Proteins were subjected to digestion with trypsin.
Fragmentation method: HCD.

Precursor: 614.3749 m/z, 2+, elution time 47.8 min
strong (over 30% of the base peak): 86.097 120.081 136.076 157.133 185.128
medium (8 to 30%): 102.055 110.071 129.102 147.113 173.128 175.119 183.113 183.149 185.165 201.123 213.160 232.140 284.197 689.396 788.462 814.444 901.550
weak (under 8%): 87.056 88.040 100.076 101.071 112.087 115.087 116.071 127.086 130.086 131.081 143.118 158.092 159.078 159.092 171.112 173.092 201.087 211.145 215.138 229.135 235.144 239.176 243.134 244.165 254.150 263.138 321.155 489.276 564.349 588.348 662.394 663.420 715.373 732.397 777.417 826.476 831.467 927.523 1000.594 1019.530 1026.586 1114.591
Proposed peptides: no confident match